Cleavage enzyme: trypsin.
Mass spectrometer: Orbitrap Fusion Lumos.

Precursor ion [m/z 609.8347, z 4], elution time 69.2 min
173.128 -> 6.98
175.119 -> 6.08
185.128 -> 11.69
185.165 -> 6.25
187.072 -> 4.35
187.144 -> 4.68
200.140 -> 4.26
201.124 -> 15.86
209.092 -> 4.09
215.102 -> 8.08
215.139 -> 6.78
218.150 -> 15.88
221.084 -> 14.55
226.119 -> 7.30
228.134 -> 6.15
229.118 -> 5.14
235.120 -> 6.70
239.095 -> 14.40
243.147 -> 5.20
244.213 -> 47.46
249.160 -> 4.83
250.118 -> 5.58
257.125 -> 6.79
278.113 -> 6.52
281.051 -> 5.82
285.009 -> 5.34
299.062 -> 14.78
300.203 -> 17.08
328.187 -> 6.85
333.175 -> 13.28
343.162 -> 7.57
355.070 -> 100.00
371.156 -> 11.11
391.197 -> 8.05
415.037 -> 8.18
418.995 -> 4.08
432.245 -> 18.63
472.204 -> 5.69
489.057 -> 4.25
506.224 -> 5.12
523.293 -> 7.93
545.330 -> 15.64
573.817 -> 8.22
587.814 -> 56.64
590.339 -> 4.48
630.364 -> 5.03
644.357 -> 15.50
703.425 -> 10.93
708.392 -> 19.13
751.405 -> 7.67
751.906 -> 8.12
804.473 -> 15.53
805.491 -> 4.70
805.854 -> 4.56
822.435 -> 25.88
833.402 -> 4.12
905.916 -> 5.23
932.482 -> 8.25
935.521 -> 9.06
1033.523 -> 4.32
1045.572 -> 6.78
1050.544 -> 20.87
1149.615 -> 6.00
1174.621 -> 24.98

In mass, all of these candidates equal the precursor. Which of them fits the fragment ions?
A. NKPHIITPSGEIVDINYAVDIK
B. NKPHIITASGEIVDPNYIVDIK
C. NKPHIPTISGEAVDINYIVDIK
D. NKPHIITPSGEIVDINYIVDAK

D fits best.

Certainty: 99%
What each peak is: b11++ (587.814); y7 (822.435); b11 (1174.621); y9 (1050.544); y6 (708.392); y4 (432.245); y2 (218.150); y2-NH3 (201.124); y5 (545.330); b7 (804.473); b12++ (644.357); y3 (333.175); int. PSGE (371.156); b6 (703.425); y8 (935.521); b14++ isotope (751.906); int. VD (215.102); int. INY (391.197); b10++ (523.293); b14++ (751.405); int. DIN (343.162); b2-NH3 (226.119); int. IVD (328.187); int. IT (215.139); b10 (1045.572); int. PH (235.120); int. NY (278.113); int. IN (228.134); y10 (1149.615); int. NY-CO (250.118); b2 (243.147); int. DI (229.118); int. DINY (506.224); int. IT-CO (187.144); b5 (590.339); int. GE (187.072); y9-NH3 (1033.523); y2-H2O (200.140)